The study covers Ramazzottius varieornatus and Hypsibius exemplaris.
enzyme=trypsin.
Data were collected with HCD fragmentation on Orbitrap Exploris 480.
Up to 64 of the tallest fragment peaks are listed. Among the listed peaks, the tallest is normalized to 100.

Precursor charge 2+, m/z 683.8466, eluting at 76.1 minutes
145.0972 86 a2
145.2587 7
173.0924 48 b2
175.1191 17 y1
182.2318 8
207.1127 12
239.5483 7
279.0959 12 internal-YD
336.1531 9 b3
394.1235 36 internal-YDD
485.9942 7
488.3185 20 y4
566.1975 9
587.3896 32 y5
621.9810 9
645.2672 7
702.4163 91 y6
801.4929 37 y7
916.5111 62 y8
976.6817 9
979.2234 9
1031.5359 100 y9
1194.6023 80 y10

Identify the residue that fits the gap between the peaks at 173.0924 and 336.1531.
Observed difference: 163.0607. Matching residue: tyrosine (Y). Residue mass: 163.0633.

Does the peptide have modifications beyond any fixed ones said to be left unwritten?
The answer is no.

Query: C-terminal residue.
R, arginine.

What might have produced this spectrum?
TAYDDVDVVTIR
Confidence: very high

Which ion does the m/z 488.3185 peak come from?
m/z 488.3185 is labelled y4, which refers to the last 4 residues (VTIR), charge 1+.

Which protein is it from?
Isocitrate dehydrogenase [NAD] subunit, mitochondrial (RvY_17432-1, A0A1D1W2Y0, Ramazzottius varieornatus), residues 140 to 151 (not unique: other genes encoding it, 1).

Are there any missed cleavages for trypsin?
It has none.

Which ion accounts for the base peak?
You are looking at y9 at m/z 1031.5359, which corresponds to the last 9 residues (DDVDVVTIR), charge 1+.